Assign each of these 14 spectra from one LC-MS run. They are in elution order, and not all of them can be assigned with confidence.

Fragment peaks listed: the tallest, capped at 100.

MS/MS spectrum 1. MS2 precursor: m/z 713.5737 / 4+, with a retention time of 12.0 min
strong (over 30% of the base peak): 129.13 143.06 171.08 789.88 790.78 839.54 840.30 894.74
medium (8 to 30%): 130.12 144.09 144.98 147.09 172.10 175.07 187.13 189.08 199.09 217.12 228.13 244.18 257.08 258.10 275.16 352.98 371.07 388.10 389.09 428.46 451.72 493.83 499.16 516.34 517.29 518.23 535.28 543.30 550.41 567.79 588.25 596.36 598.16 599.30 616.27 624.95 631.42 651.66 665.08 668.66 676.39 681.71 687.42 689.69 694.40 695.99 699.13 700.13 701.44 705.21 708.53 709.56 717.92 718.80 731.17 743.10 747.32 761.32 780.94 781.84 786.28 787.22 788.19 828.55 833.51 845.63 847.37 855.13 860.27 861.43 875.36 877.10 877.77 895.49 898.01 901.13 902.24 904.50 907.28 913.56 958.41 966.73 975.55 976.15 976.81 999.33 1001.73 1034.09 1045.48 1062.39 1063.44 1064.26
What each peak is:
* 129.13 = y1-H2O
* 143.06 = a2
* 147.09 = y1
* 171.08 = b2
* 257.08 = y2-H2O or b5^2+
* 275.16 = y2
* 388.10 = y3
* 516.34 = y4
* 631.42 = y5
* 761.32 = y13^2+ or y21^3+
* 786.28 = b8
* 789.88 = y14^2+
* 839.54 = y15^2+
* 860.27 = y7
* 958.41 = b10
* 975.55 = y8
* 976.15 = y18^2+
* 1062.39 = y9
* 1063.44 = y9 isotope
Interpretation: AVVKDGSEN(deam)GSEVGSNEESDNDDKIQK
Conf.: 90%
Precursor error: +0.6 ppm

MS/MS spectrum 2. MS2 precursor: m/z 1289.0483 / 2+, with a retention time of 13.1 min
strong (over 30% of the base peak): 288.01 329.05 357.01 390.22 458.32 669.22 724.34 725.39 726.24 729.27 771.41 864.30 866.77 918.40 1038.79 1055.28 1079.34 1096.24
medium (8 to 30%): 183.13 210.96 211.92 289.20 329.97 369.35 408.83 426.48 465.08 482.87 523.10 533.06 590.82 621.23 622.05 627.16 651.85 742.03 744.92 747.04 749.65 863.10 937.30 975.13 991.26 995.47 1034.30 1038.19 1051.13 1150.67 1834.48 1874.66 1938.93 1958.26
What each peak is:
* 288.01 = b3
* 329.05 = y3-H2O
* 533.06 = y5
* 724.34 = b8-H2O
* 725.39 = y14^2+
* 864.30 = y8
* 937.30 = y19-H2O^2+
* 1038.79 = y21^2+
* 1079.34 = y10
* 1874.66 = y19-NH3
Interpretation: TGEVNPSGPNSSPDSASQDESGEEAK at M+1
Conf.: 85%

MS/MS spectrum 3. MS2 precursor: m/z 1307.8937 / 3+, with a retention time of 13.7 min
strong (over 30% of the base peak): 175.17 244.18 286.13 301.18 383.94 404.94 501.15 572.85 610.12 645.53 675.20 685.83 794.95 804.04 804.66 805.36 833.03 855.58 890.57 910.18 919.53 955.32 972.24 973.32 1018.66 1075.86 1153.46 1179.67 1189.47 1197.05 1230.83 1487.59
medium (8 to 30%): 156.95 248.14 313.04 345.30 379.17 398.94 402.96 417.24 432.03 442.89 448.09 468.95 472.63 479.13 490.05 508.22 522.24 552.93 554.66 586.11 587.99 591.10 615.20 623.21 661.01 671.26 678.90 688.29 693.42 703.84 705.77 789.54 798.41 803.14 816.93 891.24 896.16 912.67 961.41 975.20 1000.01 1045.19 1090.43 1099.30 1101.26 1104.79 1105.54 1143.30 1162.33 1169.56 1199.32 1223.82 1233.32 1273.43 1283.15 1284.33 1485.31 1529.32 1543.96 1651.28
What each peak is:
* 175.17 = b2
* 244.18 = y2
* 286.13 = b3-H2O
* 345.30 = y3
* 432.03 = y4
* 591.10 = b6
* 675.20 = y7
* 688.29 = b7-H2O
* 798.41 = y17^2+
* 855.58 = y18^2+
* 890.57 = y10
* 972.24 = b9
* 1018.66 = y11
* 1105.54 = y12
* 1197.05 = y24^2+
Interpretation: SSESSIDEHPAAGSSSPSQNQENNSN(deam)SSSQSGASGVSTPK
Conf.: 25%
Alternative assignments: SSESSIDEHPAAGSSSPSQNQENN(deam)SNSSSQSGASGVSTPK (confidence 25%); SSESSIDEHPAAGSSSPSQN(deam)QENNSNSSSQSGASGVSTPK (confidence 15%); SSESSIDEHPAAGSSSPSQNQEN(deam)NSNSSSQSGASGVSTPK (confidence 15%)

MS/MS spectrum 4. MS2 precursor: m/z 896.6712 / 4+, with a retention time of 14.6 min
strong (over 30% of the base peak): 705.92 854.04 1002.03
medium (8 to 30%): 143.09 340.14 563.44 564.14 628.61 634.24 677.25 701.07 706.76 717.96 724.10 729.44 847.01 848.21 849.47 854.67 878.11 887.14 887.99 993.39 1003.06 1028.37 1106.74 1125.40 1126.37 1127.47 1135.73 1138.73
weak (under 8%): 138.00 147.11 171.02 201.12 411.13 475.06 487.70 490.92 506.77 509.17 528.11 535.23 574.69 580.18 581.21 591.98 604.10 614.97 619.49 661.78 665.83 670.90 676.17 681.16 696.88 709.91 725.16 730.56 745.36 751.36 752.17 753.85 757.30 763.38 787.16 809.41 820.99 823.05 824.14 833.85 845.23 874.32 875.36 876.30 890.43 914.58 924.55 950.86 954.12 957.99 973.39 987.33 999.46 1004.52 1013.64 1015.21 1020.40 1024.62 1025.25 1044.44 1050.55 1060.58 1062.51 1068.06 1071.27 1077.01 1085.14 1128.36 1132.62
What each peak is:
* 143.09 = a2
* 147.11 = y1
* 171.02 = b2
* 564.14 = b7-NH3
* 580.18 = y6
* 677.25 = b8-NH3
* 854.04 = y24-H2O^3+
* 1002.03 = y19^2+ or b29^3+
* 1028.37 = y10
* 1125.40 = y11
* 1126.37 = y11 isotope
* 1135.73 = b22^2+
Interpretation: GLPGGQALTPNAHHNDPHQQQASTPMSETGSTSTK at M+1
Conf.: 85%

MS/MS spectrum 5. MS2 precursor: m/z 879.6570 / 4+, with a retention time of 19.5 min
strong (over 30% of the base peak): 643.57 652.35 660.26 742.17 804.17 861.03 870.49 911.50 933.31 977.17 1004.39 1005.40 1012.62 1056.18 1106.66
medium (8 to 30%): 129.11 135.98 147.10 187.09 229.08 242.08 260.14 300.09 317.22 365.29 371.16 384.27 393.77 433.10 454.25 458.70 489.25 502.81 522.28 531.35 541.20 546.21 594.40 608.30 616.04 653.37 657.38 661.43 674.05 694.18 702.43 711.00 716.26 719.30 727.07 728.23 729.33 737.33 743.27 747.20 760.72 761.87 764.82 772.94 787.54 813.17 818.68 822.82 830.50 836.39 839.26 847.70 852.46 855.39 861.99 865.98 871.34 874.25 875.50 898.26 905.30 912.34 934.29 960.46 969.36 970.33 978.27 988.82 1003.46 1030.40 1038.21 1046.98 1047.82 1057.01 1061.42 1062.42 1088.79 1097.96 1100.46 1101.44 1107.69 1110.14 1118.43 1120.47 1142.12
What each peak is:
* 147.10 = y1
* 242.08 = y2-H2O
* 260.14 = y2
* 300.09 = y3-NH3
* 317.22 = y3
* 433.10 = b3
* 454.25 = y4
* 502.81 = b9^2+
* 531.35 = b10^2+
* 541.20 = y5
* 546.21 = b4
* 652.35 = b13^2+
* 660.26 = b5
* 661.43 = b5 isotope
* 719.30 = a6
* 742.17 = y7
* 743.27 = y7 isotope
* 747.20 = b6
* 804.17 = b7 or y16^2+
* 855.39 = y8
* 861.03 = y17^2+
* 905.30 = a8
* 911.50 = y18^2+
* 933.31 = b8
* 934.29 = b8 isotope
* 969.36 = y9
* 970.33 = y9 isotope
* 977.17 = y19^2+
* 1004.39 = b9
* 1005.40 = b9 isotope
* 1012.62 = y20^2+
* 1056.18 = y21^2+
* 1061.42 = b10
* 1062.42 = b10 isotope
* 1100.46 = y10
* 1101.44 = b11-NH3
* 1106.66 = y22^2+
* 1118.43 = b11
* 1142.12 = y23^2+
Interpretation: RFELNSGEAGGNATSAMTNSSTSGSMNISNSHGLK at M+1
Conf.: 98%

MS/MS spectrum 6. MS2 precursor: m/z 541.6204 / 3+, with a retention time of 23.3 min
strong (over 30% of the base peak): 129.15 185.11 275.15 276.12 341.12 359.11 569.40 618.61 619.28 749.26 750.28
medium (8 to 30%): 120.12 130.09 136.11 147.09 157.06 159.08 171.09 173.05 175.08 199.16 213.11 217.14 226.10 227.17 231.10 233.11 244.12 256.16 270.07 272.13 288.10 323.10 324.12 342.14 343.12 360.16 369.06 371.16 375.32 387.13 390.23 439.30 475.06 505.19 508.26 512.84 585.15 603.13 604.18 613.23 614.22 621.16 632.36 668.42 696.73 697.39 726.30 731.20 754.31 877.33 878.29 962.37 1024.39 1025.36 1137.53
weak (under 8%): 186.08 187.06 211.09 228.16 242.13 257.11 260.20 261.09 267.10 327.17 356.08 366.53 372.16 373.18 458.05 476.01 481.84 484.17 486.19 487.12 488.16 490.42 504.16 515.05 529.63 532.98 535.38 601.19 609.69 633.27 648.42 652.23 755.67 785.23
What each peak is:
* 120.12 = imm. F
* 129.15 = y1-H2O
* 147.09 = y1
* 231.10 = b2
* 270.07 = b3-H2O
* 275.15 = y2
* 288.10 = b3
* 359.11 = a4
* 369.06 = b4-H2O
* 373.18 = y3-NH3
* 375.32 = y6^2+
* 387.13 = b4
* 390.23 = y3
* 439.30 = y7^2+
* 488.16 = y4-NH3
* 505.19 = y4
* 512.84 = y8^2+
* 569.40 = y9^2+
* 618.61 = y10^2+
* 652.23 = y5
* 668.42 = y11^2+
* 696.73 = y12^2+
* 749.26 = y6
* 750.28 = y6 isotope
* 754.31 = y13^2+
* 877.33 = y7
* 1024.39 = y8
* 1025.36 = y8 isotope
* 1137.53 = y9
Interpretation: DN(deam)GVVLFKPFDDKK
Conf.: 99%
Precursor error: +2.6 ppm

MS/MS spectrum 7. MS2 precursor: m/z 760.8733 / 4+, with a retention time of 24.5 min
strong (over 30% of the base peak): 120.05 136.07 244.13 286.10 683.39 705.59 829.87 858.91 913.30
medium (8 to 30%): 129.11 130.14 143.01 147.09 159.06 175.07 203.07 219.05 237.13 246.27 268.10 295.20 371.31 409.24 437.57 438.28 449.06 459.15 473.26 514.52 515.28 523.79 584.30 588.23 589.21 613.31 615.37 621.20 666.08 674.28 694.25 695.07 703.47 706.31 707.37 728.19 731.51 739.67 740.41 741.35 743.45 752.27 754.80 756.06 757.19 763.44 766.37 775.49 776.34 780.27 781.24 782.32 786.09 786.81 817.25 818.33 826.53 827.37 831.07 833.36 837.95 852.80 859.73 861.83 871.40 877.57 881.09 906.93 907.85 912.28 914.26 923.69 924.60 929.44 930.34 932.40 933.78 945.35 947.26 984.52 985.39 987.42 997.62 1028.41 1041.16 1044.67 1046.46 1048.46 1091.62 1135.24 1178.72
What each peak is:
* 120.05 = imm. F
* 129.11 = y1-H2O
* 136.07 = imm. Y
* 147.09 = y1
* 244.13 = y2
* 268.10 = a3
* 295.20 = b6^2+
* 409.24 = b8^2+
* 473.26 = b10^2+
* 523.79 = b11^2+
* 589.21 = b6
* 683.39 = b14^2+
* 757.19 = y6
* 775.49 = b16^2+
* 817.25 = b8
* 837.95 = y15^2+
* 871.40 = y7
* 945.35 = b10
* 997.62 = y18^2+
* 1046.46 = b11
Interpretation: HTGHVGIDGATFGDIAFLGSSQNYNHVPK at M+1
Conf.: 99%

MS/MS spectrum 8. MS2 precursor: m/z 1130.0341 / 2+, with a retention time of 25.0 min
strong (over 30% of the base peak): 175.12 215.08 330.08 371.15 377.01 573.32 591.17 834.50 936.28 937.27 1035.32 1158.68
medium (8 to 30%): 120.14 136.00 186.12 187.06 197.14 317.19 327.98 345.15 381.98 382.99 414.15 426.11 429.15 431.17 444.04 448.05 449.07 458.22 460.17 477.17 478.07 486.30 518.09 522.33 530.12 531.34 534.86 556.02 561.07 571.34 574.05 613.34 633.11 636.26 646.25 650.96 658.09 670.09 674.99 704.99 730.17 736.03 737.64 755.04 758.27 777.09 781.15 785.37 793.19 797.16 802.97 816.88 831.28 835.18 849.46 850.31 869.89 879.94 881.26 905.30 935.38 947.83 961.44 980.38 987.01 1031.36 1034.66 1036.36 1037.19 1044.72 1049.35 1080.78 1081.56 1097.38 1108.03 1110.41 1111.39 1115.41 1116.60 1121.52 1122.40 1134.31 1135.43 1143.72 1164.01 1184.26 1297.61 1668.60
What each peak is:
* 120.14 = imm. F
* 136.00 = imm. Y
* 175.12 = y1
* 187.06 = a2
* 197.14 = b2-H2O
* 215.08 = b2
* 330.08 = b3
* 449.07 = a4
* 458.22 = y4-H2O
* 477.17 = b4
* 573.32 = b5-H2O
* 574.05 = b5-NH3 or y5-NH3
* 591.17 = y5 or b5
* 670.09 = b6-H2O
* 758.27 = b7-NH3
* 831.28 = y8-H2O
* 834.50 = y16^2+
* 849.46 = y8
* 936.28 = y9
* 937.27 = y9 isotope
* 961.44 = b9
* 1035.32 = y10
* 1036.36 = y10 isotope
* 1134.31 = y11
* 1135.43 = y11 isotope
* 1297.61 = y12
Interpretation: TLDFNPSGEYVVSGSNDTTVR at M+1
Conf.: 98%

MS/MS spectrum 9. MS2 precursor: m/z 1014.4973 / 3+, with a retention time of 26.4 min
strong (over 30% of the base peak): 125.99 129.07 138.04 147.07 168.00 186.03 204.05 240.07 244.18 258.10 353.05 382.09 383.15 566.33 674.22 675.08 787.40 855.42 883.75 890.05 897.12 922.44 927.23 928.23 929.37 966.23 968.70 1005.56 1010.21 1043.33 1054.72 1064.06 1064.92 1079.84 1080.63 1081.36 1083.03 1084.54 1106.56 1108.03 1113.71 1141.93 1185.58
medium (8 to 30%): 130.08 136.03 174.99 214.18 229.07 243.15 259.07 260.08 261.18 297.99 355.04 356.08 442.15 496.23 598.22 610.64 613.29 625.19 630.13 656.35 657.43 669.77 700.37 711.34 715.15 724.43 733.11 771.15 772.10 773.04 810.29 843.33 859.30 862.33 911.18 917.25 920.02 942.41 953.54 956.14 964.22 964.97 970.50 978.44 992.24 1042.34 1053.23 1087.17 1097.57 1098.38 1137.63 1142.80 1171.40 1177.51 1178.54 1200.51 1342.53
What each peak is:
* 129.07 = y1-H2O
* 147.07 = y1
* 243.15 = y2-NH3
* 258.10 = b2
* 598.22 = b5-NH3
* 656.35 = y6-H2O
* 674.22 = y6
* 675.08 = y6 isotope
* 787.40 = y7
* 964.22 = y19^2+
* 968.70 = b20^2+
* 1005.56 = y9
* 1064.06 = y21^2+
* 1097.57 = b11-H2O
* 1106.56 = y10
* 1113.71 = y22^2+
* 1141.93 = y23^2+
* 1177.51 = y11
* 1185.58 = y24^2+
Interpretation: EQLEN(deam)GSGVTVGGHGSQPEATFALPTDTLK
Conf.: 85%
Precursor error: +2.5 ppm

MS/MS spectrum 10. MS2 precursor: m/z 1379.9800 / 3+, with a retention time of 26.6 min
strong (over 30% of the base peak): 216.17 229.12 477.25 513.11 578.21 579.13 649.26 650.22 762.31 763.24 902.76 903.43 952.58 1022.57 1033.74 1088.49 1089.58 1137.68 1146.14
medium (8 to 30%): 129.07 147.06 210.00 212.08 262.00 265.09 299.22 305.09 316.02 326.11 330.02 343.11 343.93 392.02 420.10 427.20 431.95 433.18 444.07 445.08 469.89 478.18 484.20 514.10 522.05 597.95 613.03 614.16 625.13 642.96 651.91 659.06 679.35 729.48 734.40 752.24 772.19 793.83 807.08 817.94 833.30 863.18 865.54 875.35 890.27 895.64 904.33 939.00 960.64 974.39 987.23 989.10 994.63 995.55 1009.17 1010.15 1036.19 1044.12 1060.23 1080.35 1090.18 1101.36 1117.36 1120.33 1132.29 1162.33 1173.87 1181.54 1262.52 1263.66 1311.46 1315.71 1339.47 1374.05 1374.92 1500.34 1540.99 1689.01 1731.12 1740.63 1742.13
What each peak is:
* 129.07 = y1-H2O
* 147.06 = y1
* 212.08 = b2-NH3
* 229.12 = b2
* 262.00 = y2
* 326.11 = b3-NH3
* 330.02 = b6^2+
* 343.11 = b3
* 420.10 = y4
* 427.20 = b4-NH3
* 444.07 = b4
* 477.25 = y5
* 478.18 = y5 isotope
* 513.11 = b5-H2O
* 578.21 = y6
* 649.26 = y7
* 650.22 = y7 isotope
* 659.06 = b6
* 752.24 = b14^2+
* 762.31 = y8
* 763.24 = y8 isotope
* 807.08 = y15^2+
* 875.35 = y9
* 902.76 = b17^2+
* 952.58 = b18^2+
* 1022.57 = y10
* 1088.49 = b29^3+
* 1089.58 = b20^2+
* 1117.36 = y20^2+
* 1146.14 = b21^2+
Interpretation: NNNTSKPSHTVDAHTAEVNC(cam)LSFNPYSEFILATGSADK at M+1
Conf.: 80%

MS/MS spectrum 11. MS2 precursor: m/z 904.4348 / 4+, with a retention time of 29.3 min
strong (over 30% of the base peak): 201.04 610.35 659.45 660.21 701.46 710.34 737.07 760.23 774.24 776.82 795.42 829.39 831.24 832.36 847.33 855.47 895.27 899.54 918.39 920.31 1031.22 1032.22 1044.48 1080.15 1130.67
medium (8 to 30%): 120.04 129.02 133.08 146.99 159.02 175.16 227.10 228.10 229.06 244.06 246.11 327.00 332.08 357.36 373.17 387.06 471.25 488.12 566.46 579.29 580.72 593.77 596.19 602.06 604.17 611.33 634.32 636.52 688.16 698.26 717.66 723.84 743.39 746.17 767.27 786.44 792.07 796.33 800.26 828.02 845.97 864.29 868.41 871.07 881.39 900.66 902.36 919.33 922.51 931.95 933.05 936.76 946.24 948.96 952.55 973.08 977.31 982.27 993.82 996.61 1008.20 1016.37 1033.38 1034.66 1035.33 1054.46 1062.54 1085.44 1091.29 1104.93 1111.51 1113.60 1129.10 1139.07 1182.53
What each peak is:
* 120.04 = imm. F
* 129.02 = y1-H2O
* 146.99 = y1
* 229.06 = y2-NH3
* 246.11 = y2
* 604.17 = y5
* 610.35 = b11^2+
* 710.34 = b13^2+
* 760.23 = b7
* 774.24 = y7
* 795.42 = b15^2+
* 831.24 = y8
* 847.33 = b8
* 918.39 = y9
* 919.33 = y9 isotope
* 933.05 = y18^2+
* 948.96 = b17^2+
* 977.31 = b18^2+
* 1031.22 = y10
* 1062.54 = y20^2+
* 1085.44 = b20^2+
* 1091.29 = b10
* 1130.67 = y11
Interpretation: HAAHTLESPFQVTAVC(cam)FGDTGEQVISGGIDNEVK at M+1
Conf.: 85%

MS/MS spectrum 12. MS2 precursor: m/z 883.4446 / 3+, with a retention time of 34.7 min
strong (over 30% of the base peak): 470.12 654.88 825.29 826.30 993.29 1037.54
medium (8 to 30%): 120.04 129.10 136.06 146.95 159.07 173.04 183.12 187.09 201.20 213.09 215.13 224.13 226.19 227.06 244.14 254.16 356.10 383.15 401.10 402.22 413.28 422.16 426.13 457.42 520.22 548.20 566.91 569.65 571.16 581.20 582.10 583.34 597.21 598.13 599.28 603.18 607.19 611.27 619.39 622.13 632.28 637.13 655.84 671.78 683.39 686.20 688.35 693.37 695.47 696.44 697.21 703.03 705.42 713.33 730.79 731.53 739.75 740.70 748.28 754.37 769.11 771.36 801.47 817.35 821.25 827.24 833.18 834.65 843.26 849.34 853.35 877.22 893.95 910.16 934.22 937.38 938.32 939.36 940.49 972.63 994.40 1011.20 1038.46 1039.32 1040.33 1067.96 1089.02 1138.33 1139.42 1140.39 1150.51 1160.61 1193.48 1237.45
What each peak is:
* 136.06 = imm. Y
* 146.95 = y1
* 244.14 = y2
* 401.10 = b4
* 470.12 = y4
* 599.28 = y5
* 654.88 = b12^2+
* 705.42 = y13^2+ or b13^2+
* 713.33 = b7
* 825.29 = y7
* 826.30 = y7 isotope
* 938.32 = y8
* 1037.54 = y9
* 1038.46 = y9 isotope
* 1039.32 = b9
* 1089.02 = b20^2+
* 1138.33 = b10
* 1150.51 = y10
* 1237.45 = b11 or y11
Interpretation: LGDDPNTYYVVATSLVIPEEPEPK at M+2
Conf.: 98%

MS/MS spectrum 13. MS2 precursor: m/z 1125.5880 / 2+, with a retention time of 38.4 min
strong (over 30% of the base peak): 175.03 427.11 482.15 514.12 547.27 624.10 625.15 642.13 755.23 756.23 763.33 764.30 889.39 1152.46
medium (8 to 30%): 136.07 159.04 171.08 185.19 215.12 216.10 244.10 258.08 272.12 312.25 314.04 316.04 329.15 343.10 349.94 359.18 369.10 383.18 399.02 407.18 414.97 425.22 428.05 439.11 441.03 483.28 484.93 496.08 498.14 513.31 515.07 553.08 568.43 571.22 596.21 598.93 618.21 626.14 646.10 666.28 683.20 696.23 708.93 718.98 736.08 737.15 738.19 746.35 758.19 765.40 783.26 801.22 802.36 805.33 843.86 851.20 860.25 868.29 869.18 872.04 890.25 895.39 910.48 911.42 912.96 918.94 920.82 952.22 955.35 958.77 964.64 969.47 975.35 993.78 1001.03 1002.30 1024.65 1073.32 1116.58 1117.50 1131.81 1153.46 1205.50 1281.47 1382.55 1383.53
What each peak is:
* 175.03 = y1
* 314.04 = b3
* 399.02 = a4
* 407.18 = y3-H2O
* 425.22 = y3
* 427.11 = b4
* 428.05 = b4 isotope
* 482.15 = y4
* 483.28 = y4 isotope
* 496.08 = b5-H2O
* 514.12 = b5
* 624.10 = b6-H2O
* 625.15 = b6-NH3
* 626.14 = b6-NH3 isotope
* 642.13 = b6
* 666.28 = y6
* 746.35 = y7-NH3
* 755.23 = b7
* 756.23 = b7 isotope
* 763.33 = y7
* 764.30 = y7 isotope
* 868.29 = b8
* 869.18 = b8 isotope
* 910.48 = y8
* 911.42 = y8 isotope
* 969.47 = b9
* 1116.58 = parent-H2O^2+
* 1152.46 = y10
* 1153.46 = y10 isotope
* 1281.47 = y11
* 1382.55 = y12
Interpretation: C(pyrocam)VALSQLLTEQNFPAIGIHR
Conf.: 70%

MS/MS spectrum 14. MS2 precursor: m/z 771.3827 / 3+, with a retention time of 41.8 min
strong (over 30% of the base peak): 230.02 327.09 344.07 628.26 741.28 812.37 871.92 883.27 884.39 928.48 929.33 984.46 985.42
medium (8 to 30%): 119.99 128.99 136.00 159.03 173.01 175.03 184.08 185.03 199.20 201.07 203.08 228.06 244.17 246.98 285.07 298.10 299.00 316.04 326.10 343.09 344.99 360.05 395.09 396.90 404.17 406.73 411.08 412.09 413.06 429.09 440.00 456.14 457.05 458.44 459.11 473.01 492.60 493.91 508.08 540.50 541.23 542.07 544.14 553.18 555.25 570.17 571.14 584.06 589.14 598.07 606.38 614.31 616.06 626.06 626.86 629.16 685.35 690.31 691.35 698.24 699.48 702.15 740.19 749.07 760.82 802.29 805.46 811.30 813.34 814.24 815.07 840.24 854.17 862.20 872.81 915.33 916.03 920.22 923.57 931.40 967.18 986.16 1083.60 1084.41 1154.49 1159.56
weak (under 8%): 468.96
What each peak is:
* 175.03 = y1
* 228.06 = y2-H2O
* 230.02 = b2
* 285.07 = y3-H2O
* 316.04 = a3
* 326.10 = b3-H2O
* 327.09 = b3-NH3
* 344.07 = b3
* 404.17 = y4
* 541.23 = y5
* 553.18 = b5-NH3
* 570.17 = b5
* 628.26 = y6
* 629.16 = y6 isotope
* 685.35 = b6
* 699.48 = y14^2+
* 741.28 = y7
* 749.07 = y15^2+
* 812.37 = y8
* 813.34 = y8 isotope
* 871.92 = y17^2+
* 883.27 = y9
* 915.33 = b8
* 928.48 = y18^2+
* 984.46 = y10
* 985.42 = y10 isotope
* 1083.60 = y11
* 1084.41 = y11 isotope
* 1154.49 = y12
Interpretation: NN(deam)NIIDMVQDAVTAALSHTGAR
Conf.: 60%
Alternative assignments: N(deam)NNIIDMVQDAVTAALSHTGAR (confidence 40%)

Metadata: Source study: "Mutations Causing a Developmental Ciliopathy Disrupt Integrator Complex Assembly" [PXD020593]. Species in the dataset: Drosophila melanogaster and Homo sapiens. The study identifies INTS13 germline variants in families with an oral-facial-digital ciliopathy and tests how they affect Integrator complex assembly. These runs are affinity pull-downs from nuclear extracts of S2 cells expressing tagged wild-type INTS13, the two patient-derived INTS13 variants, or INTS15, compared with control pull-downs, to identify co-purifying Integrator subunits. Nuclear extracts, anti-FLAG agarose immunoprecipitation, S-Trap digestion with trypsin; nanoLC-MS/MS on C18 PepMap column, Orbitrap Fusion, positive mode top-speed DDA with ion-trap CID MS/MS, label free. The sample: strain: S2. The digest was prepared with trypsin. The instrument in this experiment was Orbitrap Fusion. The fragment scans are low resolution (about ±0.5 m/z).